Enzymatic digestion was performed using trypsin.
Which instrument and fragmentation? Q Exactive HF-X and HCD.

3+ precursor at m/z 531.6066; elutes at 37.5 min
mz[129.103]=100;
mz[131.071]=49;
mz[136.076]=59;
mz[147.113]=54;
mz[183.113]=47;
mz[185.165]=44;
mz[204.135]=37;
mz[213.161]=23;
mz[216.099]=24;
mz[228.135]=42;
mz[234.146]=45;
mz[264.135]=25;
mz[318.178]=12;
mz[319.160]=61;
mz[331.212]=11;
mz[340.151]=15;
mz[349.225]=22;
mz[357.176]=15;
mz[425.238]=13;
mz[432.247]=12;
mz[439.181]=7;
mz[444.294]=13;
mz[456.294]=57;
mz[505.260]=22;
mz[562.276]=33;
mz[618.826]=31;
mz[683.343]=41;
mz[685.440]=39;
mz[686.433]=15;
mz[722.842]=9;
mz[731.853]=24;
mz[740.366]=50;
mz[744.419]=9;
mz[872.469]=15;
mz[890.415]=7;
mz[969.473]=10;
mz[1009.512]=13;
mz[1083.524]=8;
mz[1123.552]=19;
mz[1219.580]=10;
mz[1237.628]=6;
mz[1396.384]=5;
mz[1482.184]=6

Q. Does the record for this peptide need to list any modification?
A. None to report.

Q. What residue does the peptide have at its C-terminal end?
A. That is lysine (K).

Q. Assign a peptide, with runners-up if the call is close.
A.
1. LNELNNLRDNYSK (firm)

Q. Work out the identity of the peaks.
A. y1+ at 147.113; y2+ at 234.146; y8+ at 1009.512; y8++ at 505.260; y9+ at 1123.552; y9++ at 562.276; y10++ at 618.826; y11++ at 683.343; y12++ at 740.366; b2+ at 228.135; b3+ at 357.176; y1-H2O+ at 129.103; y12-NH3++ at 731.853; b3-NH3+ at 340.151; imm Y at 136.076

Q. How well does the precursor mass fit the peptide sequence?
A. The computed m/z is 531.6058; the error is therefore +1.6 ppm.

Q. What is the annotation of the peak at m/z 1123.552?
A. The m/z 1123.552 peak is y9+, meaning the last 9 residues (NNLRDNYSK), charge 1+.